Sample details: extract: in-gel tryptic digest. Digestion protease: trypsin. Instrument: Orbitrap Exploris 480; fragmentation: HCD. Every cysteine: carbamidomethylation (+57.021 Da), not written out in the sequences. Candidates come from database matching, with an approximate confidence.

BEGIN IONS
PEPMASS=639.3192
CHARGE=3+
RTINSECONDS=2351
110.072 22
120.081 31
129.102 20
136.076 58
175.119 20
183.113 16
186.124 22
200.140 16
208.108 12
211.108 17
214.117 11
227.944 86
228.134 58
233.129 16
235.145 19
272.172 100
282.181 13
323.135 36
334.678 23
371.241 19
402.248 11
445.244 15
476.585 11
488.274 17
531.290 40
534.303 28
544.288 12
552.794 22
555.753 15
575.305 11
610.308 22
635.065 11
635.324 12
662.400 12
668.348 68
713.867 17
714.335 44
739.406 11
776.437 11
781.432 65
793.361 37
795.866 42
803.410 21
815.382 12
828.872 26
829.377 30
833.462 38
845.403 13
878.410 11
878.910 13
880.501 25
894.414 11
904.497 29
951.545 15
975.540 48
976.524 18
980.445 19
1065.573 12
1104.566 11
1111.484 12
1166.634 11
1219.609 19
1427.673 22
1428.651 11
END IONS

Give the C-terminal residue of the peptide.
R, that is, arginine.

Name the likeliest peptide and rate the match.
RDSMPYTNAVIHEVQR, probability 0.99

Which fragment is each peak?
175.119 -> y(1); 402.248 -> y(3); 531.290 -> y(4); 668.348 -> y(5); 334.678 -> y(5)(2+); 781.432 -> y(6); 880.501 -> y(7); 951.545 -> y(8); 1065.573 -> y(9); 1166.634 -> y(10); 713.867 -> y(12)(2+); 575.305 -> y(10)-17(2+); 110.072 -> H immonium; 136.076 -> Y immonium